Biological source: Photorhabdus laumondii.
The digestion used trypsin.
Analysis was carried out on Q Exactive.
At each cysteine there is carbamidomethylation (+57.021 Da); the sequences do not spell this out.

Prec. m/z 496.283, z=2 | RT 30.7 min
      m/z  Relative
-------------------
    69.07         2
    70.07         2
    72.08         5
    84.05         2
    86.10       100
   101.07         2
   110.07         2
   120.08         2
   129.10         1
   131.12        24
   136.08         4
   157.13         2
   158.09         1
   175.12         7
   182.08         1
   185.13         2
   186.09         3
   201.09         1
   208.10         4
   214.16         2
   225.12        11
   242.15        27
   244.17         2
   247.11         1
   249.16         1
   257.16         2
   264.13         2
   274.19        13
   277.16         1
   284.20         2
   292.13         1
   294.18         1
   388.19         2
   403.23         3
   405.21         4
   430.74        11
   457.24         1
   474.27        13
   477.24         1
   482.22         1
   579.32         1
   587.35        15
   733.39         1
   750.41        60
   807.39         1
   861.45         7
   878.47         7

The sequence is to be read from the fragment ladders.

Precursor: m/z 496.283; charge: 2+; neutral mass: 990.551 Da.

y ions: C-terminus first, starting mass water plus a proton (19.018):
y1 175.12: +156.10 = R
y2 274.19: +99.07 = V
y3 403.23: +129.04 = E
y4 474.27: +71.04 = A
y5 587.35: +113.08 = L/I
y6 750.41: +163.06 = Y
y7 878.47: +128.06 = Q
Interval from the last y ion to the full peptide (MH+): 113.09 = L/I

From the N-terminus, the b series, with one proton (1.007) as its origin:
b2 242.15: +241.14 = tentatively L/I + Q, order unknown
b3 405.21: +163.06 = Y

The match is IQYLAEVR (calculated mass 990.550 Da). The ladders do not distinguish L from I.

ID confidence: secure, 99%
Fragment ions: 175.12 y1 | 274.19 y2 | 403.23 y3 | 474.27 y4 | 587.35 y5 | 294.18 y5^2 | 750.41 y6 | 878.47 y7 | 242.15 b2 | 405.21 b3 | 158.09 y1-NH3 | 257.16 y2-NH3 | 457.24 y4-NH3 | 733.39 y6-NH3 | 861.45 y7-NH3 | 430.74 y7-H2O^2 | 225.12 b2-NH3 | 388.19 b3-NH3 | 214.16 a2 | 157.13 internal-LA-CO | 185.13 internal-LA | 201.09 internal-AE | 249.16 internal-YL-CO | 264.13 internal-QY-CO | 277.16 internal-YL | 292.13 internal-QY | 477.24 internal-YLAE | 72.08 immonium V | 84.05 immonium E-H2O | 86.10 immonium L/I | 101.07 immonium Q | 136.08 immonium Y